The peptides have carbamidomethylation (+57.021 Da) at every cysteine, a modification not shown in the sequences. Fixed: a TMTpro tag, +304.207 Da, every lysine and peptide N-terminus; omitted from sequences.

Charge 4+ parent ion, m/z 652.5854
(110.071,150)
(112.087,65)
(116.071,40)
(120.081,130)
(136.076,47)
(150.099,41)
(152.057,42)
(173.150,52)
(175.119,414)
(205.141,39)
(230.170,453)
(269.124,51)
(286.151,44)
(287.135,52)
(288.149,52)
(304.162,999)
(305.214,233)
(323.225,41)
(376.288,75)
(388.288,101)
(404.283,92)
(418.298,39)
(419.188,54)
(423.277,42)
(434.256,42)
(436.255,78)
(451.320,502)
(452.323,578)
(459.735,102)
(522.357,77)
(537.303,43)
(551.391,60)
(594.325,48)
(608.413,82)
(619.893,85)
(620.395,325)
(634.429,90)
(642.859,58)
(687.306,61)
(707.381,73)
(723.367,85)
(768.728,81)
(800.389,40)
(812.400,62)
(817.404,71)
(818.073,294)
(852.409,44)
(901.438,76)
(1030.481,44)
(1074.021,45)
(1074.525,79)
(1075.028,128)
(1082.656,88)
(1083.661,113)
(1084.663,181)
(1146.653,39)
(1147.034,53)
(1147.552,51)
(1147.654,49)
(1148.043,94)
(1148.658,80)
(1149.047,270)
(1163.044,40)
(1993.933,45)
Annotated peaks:
ion	m/z
R-NH3 immonium	112.087
F immonium	120.081
y1	175.119
y2-H2O	286.151
y2-NH3	287.135
y4^2	288.149
y2	304.162
intact tag	305.214
y3	419.188
b1	436.255
y7^2	459.735
b2	537.303
b3	594.325
b6^2	642.859
y5-NH3	687.306
b7^2	707.381
b4	723.367
b14^3	768.728
y6-NH3	800.389
b5	852.409
y7-NH3	901.438
y8-NH3	1030.481
Proposed peptide: MTGEEKEFETIERDER (prob. 99%)
Modifications: only the fixed ones | Share of listed intensity explained: 37% | Stretches of unproven order: F8-E9, T10-E12

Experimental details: This sample is of Homo sapiens origin. The digestion used trypsin. Recorded with HCD fragmentation (instrument: Orbitrap Exploris 480).